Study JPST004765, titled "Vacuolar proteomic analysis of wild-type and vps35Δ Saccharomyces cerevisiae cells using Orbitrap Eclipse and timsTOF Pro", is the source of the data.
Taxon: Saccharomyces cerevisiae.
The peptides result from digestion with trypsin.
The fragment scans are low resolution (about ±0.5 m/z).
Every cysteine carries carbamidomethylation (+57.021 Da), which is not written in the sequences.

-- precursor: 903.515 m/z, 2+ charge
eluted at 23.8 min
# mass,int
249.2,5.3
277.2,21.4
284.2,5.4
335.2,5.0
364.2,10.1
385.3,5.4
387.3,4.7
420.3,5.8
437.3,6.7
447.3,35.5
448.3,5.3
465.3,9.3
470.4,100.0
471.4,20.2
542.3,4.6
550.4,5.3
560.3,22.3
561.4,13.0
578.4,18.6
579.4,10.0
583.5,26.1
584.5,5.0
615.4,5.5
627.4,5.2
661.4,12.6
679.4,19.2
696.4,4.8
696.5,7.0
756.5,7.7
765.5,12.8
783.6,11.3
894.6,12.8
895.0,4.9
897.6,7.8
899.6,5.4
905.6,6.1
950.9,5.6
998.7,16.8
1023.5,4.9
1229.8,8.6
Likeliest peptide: YLSTITETNSILPILK
Estimated probability: 99%
Alternative assignments: n/a
Modifications: none
Explained intensity: 79%
Bonds covered: 11 of 15
Protein match: Chromatin structure-remodeling complex protein RSC3 (RSC3, Q06639)
Residues: 368-383
Measured neutral mass: 1805.015 Da
Peak identities: 249.2 [a2], 277.2 [b2], 364.2 [b3], 437.3 [a4], 447.3 [b4-H2O], 465.3 [b4], 470.4 [y4], 471.4 [y4 iso1], 550.4 [a5], 560.3 [b5-H2O], 578.4 [b5], 583.5 [y5], 584.5 [y5 iso1], 661.4 [b6-H2O], 679.4 [b6], 696.5 [y6], 756.5 [y14-H2O 2+], 765.5 [y14 2+ or y7-H2O], 783.6 [y7], 894.6 [precursor-H2O 2+], 897.6 [y8], 998.7 [y9], 1023.5 [b9]